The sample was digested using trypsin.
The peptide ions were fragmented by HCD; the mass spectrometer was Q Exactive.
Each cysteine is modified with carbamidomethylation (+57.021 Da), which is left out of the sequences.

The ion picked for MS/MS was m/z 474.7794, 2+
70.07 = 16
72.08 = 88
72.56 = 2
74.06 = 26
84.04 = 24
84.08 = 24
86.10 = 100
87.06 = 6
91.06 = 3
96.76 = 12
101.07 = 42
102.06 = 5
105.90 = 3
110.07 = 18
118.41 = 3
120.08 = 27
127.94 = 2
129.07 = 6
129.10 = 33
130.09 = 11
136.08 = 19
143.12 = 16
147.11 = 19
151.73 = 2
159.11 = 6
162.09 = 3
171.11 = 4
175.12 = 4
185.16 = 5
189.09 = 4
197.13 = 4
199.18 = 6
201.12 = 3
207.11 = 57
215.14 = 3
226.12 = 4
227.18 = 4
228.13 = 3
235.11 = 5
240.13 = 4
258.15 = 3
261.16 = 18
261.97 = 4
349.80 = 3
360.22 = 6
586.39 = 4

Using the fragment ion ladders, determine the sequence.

A neutral mass of 947.544 Da follows from the precursor at m/z 474.7794 with charge 2+.

Reading from the C-terminal end, the y series starts at water plus a proton (19.018):
y1 147.11: +128.09 = K
y2 261.16: +114.05 = N
y3 360.22: +99.06 = V
y5 586.39: +226.17 = a gap consistent with L/I + L/I
From the end of the y ladder to the whole peptide (MH+): 362.16 = an unassigned stretch

Together the steps give {362.16}{226.17}VNK, with each open stretch written as its mass.

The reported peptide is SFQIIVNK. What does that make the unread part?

362.16: SFQ, 362.159 by calculation
226.17: II, 226.168 by calculation
The whole peptide comes to 947.544 Da, against 947.544 measured.

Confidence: 0.95
Assigned peaks:
y1: 147.11
y2: 261.16
y3: 360.22
y5: 586.39
b2: 235.11
y1-H2O: 129.10
y1-NH3: 130.09
a2: 207.11
int II-CO: 199.18
int II: 227.18
imm V: 72.08
imm Q-NH3: 84.04
imm K-NH3: 84.08
imm L/I: 86.10
imm N: 87.06
imm Q: 101.07
imm F: 120.08